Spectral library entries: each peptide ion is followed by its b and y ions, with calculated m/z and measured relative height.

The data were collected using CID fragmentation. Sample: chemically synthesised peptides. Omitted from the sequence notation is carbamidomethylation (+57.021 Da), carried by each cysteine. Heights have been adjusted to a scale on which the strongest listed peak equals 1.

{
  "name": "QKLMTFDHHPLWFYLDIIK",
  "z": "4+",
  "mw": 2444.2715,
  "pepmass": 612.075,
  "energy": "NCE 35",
  "peaks": {"764.4553": [1.000, "y6"],"601.3920": [0.858, "y5"],"549.3051": [0.812, "y8++"],"527.9574": [0.728, "y12+++"],"911.5237": [0.504, "y7"],"488.3079": [0.412, "y4"],"674.8452": [0.387, "b11++"],"654.3735": [0.365, "y10++"],"767.8848": [0.359, "b12++"],"841.4190": [0.323, "b13++"],"561.2818": [0.321, "b13+++"],"456.2655": [0.312, "y7++"],"791.4324": [0.297, "y12++"],"730.3799": [0.296, "y17+++"],"432.7178": [0.291, "b7++"],"512.2590": [0.290, "b12+++"],"1097.6030": [0.266, "y8"],"729.3679": [0.250, "b17+++"],"566.2997": [0.248, "y13+++"],"605.8472": [0.224, "y9++"],"848.9459": [0.193, "y13++"],"450.2325": [0.178, "b11+++"],"382.7313": [0.167, "y6++"],"922.4802": [0.153, "y14++"],"922.9507": [0.153, "b14++"],"375.2044": [0.140, "b6++"],"749.4014": [0.138, "b6"],"501.2473": [0.137, "b8++"],"501.2854": [0.137, "b4"],"773.0782": [0.130, "y18+++"],"334.5006": [0.121, "b8+++"],"653.3309": [0.113, "b15+++"],"692.6852": [0.094, "y16+++"],"373.2809": [0.089, "y3"],"482.2711": [0.083, "y11+++"],"618.3032": [0.081, "b10++"],"412.5378": [0.077, "b10+++"],"722.9030": [0.075, "y11++"],"864.4284": [0.072, "b7"],"260.1969": [0.071, "y2"],"301.1996": [0.065, "y5++"],"301.6702": [0.065, "b5++"],"1037.0062": [0.055, "b16++"],"370.2449": [0.055, "b3"],"979.4927": [0.048, "b15++"],"380.1869": [0.035, "b9+++"],"1093.5482": [0.035, "b17++"],"251.1463": [0.031, "b4++"],"187.1441": [0.025, "y3++"],"257.1608": [0.017, "b2"],"1138.5463": [0.014, "b9"],"1001.4873": [0.007, "b8"],"1159.1138": [0.006, "y18++"],"1150.0902": [0.004, "b18++"],"1444.7987": [0.003, "y11"],"1235.5990": [0.002, "b10"],"1210.6870": [0.002, "y9"],"615.3225": [0.002, "y14+++"],"615.6362": [0.002, "b14+++"],"1307.7399": [0.001, "y10"]}
}

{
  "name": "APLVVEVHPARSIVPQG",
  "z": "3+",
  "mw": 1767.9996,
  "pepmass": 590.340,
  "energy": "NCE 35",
  "peaks": {"800.9621": [1.000, "y15++"],"694.8859": [0.938, "y13++"],"744.4201": [0.730, "y14++"],"734.9354": [0.666, "b14++"],"301.1506": [0.293, "y3"],"580.8304": [0.174, "y11++"],"924.5261": [0.136, "y9"],"381.2496": [0.135, "b4"],"685.4012": [0.121, "b13++"],"462.7667": [0.109, "y9++"],"282.1812": [0.090, "b3"],"849.4885": [0.082, "y16++"],"423.2476": [0.070, "b8++"],"845.4880": [0.069, "b8"],"645.3517": [0.068, "y12++"],"531.2961": [0.066, "y10++"],"609.3607": [0.063, "b6"],"783.4617": [0.055, "b15++"],"708.4291": [0.040, "b7"],"480.3181": [0.039, "b5"],"513.3031": [0.034, "y5"],"847.4910": [0.034, "b16++"],"400.2191": [0.028, "y4"],"628.8591": [0.027, "b12++"],"756.4363": [0.018, "y7"],"1061.5851": [0.014, "y10"],"507.2926": [0.012, "b10++"],"827.4734": [0.012, "y8"],"169.0972": [0.010, "b2"],"414.2403": [0.010, "y8++"],"600.3351": [0.009, "y6"],"204.0979": [0.008, "y2"],"471.7740": [0.005, "b9++"],"942.5407": [0.003, "b9"],"1160.6534": [0.001, "y11"],"585.3431": [0.001, "b11++"],"1468.8634": [0.001, "b14"],"1013.5778": [0.001, "b10"],"1256.7109": [0.001, "b12"],"1388.7645": [0.001, "y13"],"1289.6960": [0.001, "y12"]}
}

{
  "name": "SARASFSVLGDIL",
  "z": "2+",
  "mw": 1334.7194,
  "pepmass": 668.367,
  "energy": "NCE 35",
  "peaks": {"546.2776": [1.000, "b11++"],"602.8196": [0.875, "b12++"],"1091.5480": [0.596, "b11"],"806.4155": [0.474, "b8"],"919.4996": [0.454, "b9"],"530.3184": [0.233, "y5"],"589.3324": [0.209, "y11++"],"620.3151": [0.118, "b6"],"460.2534": [0.076, "b9++"],"417.2344": [0.075, "y4"],"976.5211": [0.072, "b10"],"245.1860": [0.063, "y2"],"707.3471": [0.056, "b7"],"716.4189": [0.051, "y7"],"1021.5565": [0.045, "y10"],"629.3868": [0.042, "y6"],"473.2467": [0.042, "b5"],"315.1775": [0.033, "b3"],"863.4873": [0.029, "y8"],"386.2146": [0.029, "b4"],"1204.6321": [0.023, "b12"],"488.7642": [0.020, "b10++"],"950.5193": [0.016, "y9"],"403.7114": [0.011, "b8++"],"360.2129": [0.011, "y3"],"1177.6576": [0.003, "y11"],"354.1772": [0.002, "b7++"]}
}

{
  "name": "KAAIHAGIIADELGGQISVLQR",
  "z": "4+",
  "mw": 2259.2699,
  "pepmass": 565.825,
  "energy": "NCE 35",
  "peaks": {"773.4229": [1.000, "b16++"],"602.3621": [0.631, "y5"],"553.6457": [0.419, "b17+++"],"515.9510": [0.347, "b16+++"],"653.3738": [0.337, "b20+++"],"652.3721": [0.318, "b13++"],"416.2616": [0.264, "y3"],"696.0600": [0.175, "b21+++"],"715.4461": [0.173, "y6"],"473.2648": [0.171, "b15+++"],"473.7953": [0.171, "b10++"],"595.8300": [0.169, "b12++"],"515.3300": [0.161, "y4"],"923.0151": [0.140, "b19++"],"680.8828": [0.133, "b14++"],"709.3936": [0.128, "b15++"],"829.9648": [0.119, "b17++"],"582.6563": [0.115, "b18+++"],"303.1775": [0.109, "y2"],"454.2576": [0.099, "b14+++"],"479.2774": [0.085, "y9++"],"358.2267": [0.084, "y6++"],"531.3087": [0.075, "b11++"],"873.4809": [0.043, "b18++"],"615.6791": [0.040, "b19+++"],"435.2505": [0.032, "b13+++"],"450.7667": [0.030, "y8++"],"175.1190": [0.029, "y1"],"438.2767": [0.028, "b9++"],"657.8542": [0.026, "y12++"],"711.3989": [0.026, "y21+++"],"957.5476": [0.023, "y9"],"600.3408": [0.022, "y11++"],"521.3195": [0.020, "b5"],"301.6847": [0.019, "y5++"],"422.2560": [0.019, "y7++"],"397.5558": [0.019, "b12+++"],"843.5047": [0.018, "y7"],"762.4621": [0.016, "b8"],"535.8195": [0.015, "y10++"],"693.3728": [0.014, "y13++"],"649.3780": [0.013, "b7"],"687.7199": [0.013, "y20+++"],"900.5261": [0.012, "y8"],"381.7347": [0.012, "b8++"],"749.9149": [0.011, "y14++"],"626.3462": [0.010, "y18+++"],"806.4568": [0.007, "y15++"],"258.1686": [0.006, "y4++"],"354.5416": [0.006, "b11+++"],"979.5571": [0.006, "b20++"],"592.3566": [0.005, "b6"],"384.2605": [0.005, "b4"],"875.5461": [0.005, "b9"],"296.6819": [0.004, "b6++"],"208.6344": [0.004, "y3++"],"316.1993": [0.004, "b10+++"],"217.1309": [0.003, "b7+++"],"325.1927": [0.003, "b7++"],"261.1634": [0.003, "b5++"],"834.9676": [0.002, "y16++"],"200.1394": [0.002, "b2"],"292.5202": [0.002, "b9+++"],"198.1237": [0.001, "b6+++"],"995.5576": [0.001, "y19++"],"946.5833": [0.001, "b10"],"254.8255": [0.001, "b8+++"],"271.1765": [0.001, "b3"],"1043.5864": [0.001, "b21++"],"1061.6102": [0.001, "b11"],"1070.6317": [0.001, "y10"],"1031.0762": [0.001, "y20++"],"1190.6528": [0.001, "b12"],"1385.7383": [0.001, "y13"]}
}

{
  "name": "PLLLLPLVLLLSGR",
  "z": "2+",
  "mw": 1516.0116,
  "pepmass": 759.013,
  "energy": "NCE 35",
  "peaks": {"967.6299": [1.000, "y9"],"550.3963": [0.339, "b5"],"437.3122": [0.226, "b4"],"1080.7140": [0.205, "y10"],"324.2282": [0.142, "b3"],"1193.7980": [0.091, "y11"],"1306.8821": [0.078, "y12"],"658.4246": [0.057, "y6"],"545.3406": [0.046, "y5"],"432.2565": [0.034, "y4"],"972.6856": [0.033, "b9"],"859.6016": [0.028, "b8"],"647.4490": [0.026, "b6"],"1085.7697": [0.025, "b10"],"1198.8538": [0.024, "b11"],"319.1725": [0.022, "y3"],"870.5771": [0.015, "y8"],"653.9447": [0.015, "y12++"],"540.8606": [0.013, "y10++"],"1285.8857": [0.012, "b12"],"484.3186": [0.009, "y9++"],"232.1404": [0.008, "y2"],"597.4026": [0.007, "y11++"],"1419.9662": [0.004, "y13"],"710.4867": [0.003, "y13++"],"379.2502": [0.003, "y7++"],"1342.9072": [0.002, "b13"],"211.1441": [0.001, "b2"]}
}

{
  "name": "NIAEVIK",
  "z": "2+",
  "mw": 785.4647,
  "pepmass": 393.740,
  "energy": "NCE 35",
  "peaks": {"559.3450": [1.000, "y5"],"228.1343": [0.293, "b2"],"488.3079": [0.027, "y4"],"336.7182": [0.016, "y6++"],"299.1714": [0.012, "b3"],"640.3665": [0.011, "b6"],"147.1128": [0.010, "y1"],"672.4291": [0.010, "y6"],"260.1969": [0.007, "y2"],"359.2653": [0.007, "y3"],"527.2824": [0.005, "b5"],"428.2140": [0.002, "b4"],"280.1761": [0.001, "y5++"],"244.6576": [0.001, "y4++"]}
}

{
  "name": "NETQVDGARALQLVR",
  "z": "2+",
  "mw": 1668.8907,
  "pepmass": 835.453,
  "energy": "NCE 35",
  "peaks": {"492.3091": [1.000, "y9++"],"713.9099": [0.351, "y13++"],"983.6109": [0.173, "y9"],"699.4512": [0.107, "y6"],"1495.7864": [0.089, "b14"],"687.2944": [0.040, "b6"],"628.4141": [0.035, "y5"],"971.4541": [0.028, "b9"],"515.3300": [0.027, "y4"],"1155.5753": [0.023, "b11"],"778.4312": [0.021, "y14++"],"1283.6339": [0.021, "b12"],"549.8226": [0.019, "y10++"],"572.2675": [0.018, "b5"],"387.2714": [0.017, "y3"],"1396.7179": [0.017, "b13"],"599.3568": [0.017, "y11++"],"473.1991": [0.014, "b4"],"663.3860": [0.013, "y12++"],"1042.4912": [0.013, "b10"],"642.3206": [0.012, "b12++"],"463.7983": [0.010, "y8++"],"521.7493": [0.010, "b10++"],"274.1874": [0.008, "y2"],"1098.6378": [0.008, "y10"],"244.0928": [0.007, "b2"],"578.2913": [0.007, "b11++"],"345.1405": [0.007, "b3"],"815.3530": [0.006, "b8"],"486.2307": [0.005, "b9++"],"748.3968": [0.005, "b14++"],"855.5523": [0.004, "y7"],"926.5894": [0.004, "y8"],"428.2798": [0.003, "y7++"],"1197.7062": [0.001, "y11"],"744.3159": [0.001, "b7"]}
}

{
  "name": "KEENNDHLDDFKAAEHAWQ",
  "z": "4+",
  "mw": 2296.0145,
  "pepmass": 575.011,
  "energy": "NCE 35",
  "peaks": {"605.7522": [1.000, "b10++"],"544.2696": [0.602, "y9++"],"717.6557": [0.549, "b18+++"],"655.6293": [0.451, "b17+++"],"723.6471": [0.284, "y18+++"],"631.9503": [0.167, "b16+++"],"679.2864": [0.144, "b11++"],"812.3686": [0.111, "y7"],"743.3339": [0.080, "b12++"],"715.8386": [0.071, "y12++"],"333.1557": [0.068, "y2"],"741.3315": [0.067, "y6"],"434.1832": [0.062, "b7++"],"490.7253": [0.061, "b8++"],"523.2478": [0.058, "y13+++"],"548.2387": [0.058, "b9++"],"670.2944": [0.054, "y5"],"561.5901": [0.052, "y14+++"],"730.3002": [0.051, "b6"],"659.2966": [0.049, "y11++"],"543.2498": [0.045, "b14+++"],"982.9403": [0.041, "b17++"],"519.5707": [0.040, "b13+++"],"541.2518": [0.039, "y4"],"784.3680": [0.031, "y13++"],"637.6187": [0.029, "y16+++"],"778.8524": [0.024, "b13++"],"867.3591": [0.024, "b7"],"601.7831": [0.023, "y10++"],"814.3710": [0.022, "b14++"],"947.4218": [0.022, "b16++"],"406.6879": [0.020, "y7++"],"258.1448": [0.017, "b2"],"404.1705": [0.016, "b10+++"],"404.1928": [0.016, "y3"],"501.2303": [0.013, "b4"],"387.1874": [0.010, "b3"],"841.8815": [0.009, "y14++"],"615.2733": [0.008, "b5"],"371.1694": [0.008, "y6++"],"599.6044": [0.007, "y15+++"],"878.8923": [0.006, "b15++"],"363.1822": [0.006, "y9+++"],"308.1403": [0.005, "b5++"],"980.4432": [0.005, "b8"],"940.4636": [0.005, "y8"],"1210.4971": [0.004, "b10"],"365.8282": [0.004, "b9+++"],"401.5245": [0.004, "y10+++"],"1357.5656": [0.003, "b11"],"898.9030": [0.003, "y15++"],"327.4859": [0.003, "b8+++"],"1020.4457": [0.003, "y17++"],"955.9244": [0.003, "y16++"],"271.1295": [0.002, "y4++"],"1095.4701": [0.002, "b9"],"314.1594": [0.002, "y8+++"],"289.7912": [0.001, "b7+++"],"251.1188": [0.001, "b4++"],"1084.9670": [0.001, "y18++"],"439.8668": [0.001, "y11+++"],"194.0974": [0.001, "b3++"],"1202.5588": [0.001, "y10"],"1087.5320": [0.001, "y9"],"1485.6605": [0.001, "b12"]}
}